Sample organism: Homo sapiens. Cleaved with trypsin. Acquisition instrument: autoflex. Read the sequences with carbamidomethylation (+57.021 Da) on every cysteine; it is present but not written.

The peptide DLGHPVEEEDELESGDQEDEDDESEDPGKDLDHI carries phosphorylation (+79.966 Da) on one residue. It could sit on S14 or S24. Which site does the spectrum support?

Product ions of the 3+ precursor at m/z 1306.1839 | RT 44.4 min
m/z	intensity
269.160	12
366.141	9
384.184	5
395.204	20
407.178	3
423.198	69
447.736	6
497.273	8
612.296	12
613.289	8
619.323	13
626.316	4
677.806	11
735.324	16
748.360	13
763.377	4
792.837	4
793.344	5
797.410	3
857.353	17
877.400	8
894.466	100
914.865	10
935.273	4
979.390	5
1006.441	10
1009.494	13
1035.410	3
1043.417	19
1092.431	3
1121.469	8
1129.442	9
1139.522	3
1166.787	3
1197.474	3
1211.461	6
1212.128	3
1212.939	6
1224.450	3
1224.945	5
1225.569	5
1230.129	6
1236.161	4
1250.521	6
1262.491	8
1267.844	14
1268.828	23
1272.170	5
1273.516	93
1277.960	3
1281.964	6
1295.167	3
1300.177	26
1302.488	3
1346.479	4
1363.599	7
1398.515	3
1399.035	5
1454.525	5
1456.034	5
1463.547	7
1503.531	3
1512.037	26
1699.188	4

S14 is the site: DLGHPVEEEDELES[+79.9663]GDQEDEDDESEDPGKDLDHI. Modification at S14 explains y13++ at 735.324, y15++ at 857.353 and y18++ at 1043.417; modification at S24 does not.

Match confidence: very strong
Assignments: 269.160 y2+; 384.184 y3+; 497.273 y4+; 612.296 y5+; 797.410 y7+; 894.466 y8+; 447.736 y8++; 1009.494 y9+; 1225.569 y11+; 613.289 y11++; 677.806 y12++; 735.324 y13++; 792.837 y14++; 857.353 y15++; 914.865 y16++; 979.390 y17++; 1043.417 y18++; 1129.442 y20++; 1212.939 y21++; 1398.515 y24++; 1456.034 y25++; 423.198 b4+; 619.323 b6+; 748.360 b7+; 877.400 b8+; 1006.441 b9+; 1121.469 b10+; 1250.521 b11+; 1363.599 b12+; 1224.450 b21++; 1281.964 b22++; 1346.479 b23++; 1454.525 b25++; 1512.037 b26++; 1092.431 y19-NH3++; 1503.531 b26-NH3++; 395.204 a4+; 1273.516 p-H3PO4+++; 1300.177 p-H2O+++; 626.316 int PGKDLD; 793.344 y14++ iso1; 1224.945 b21++ iso1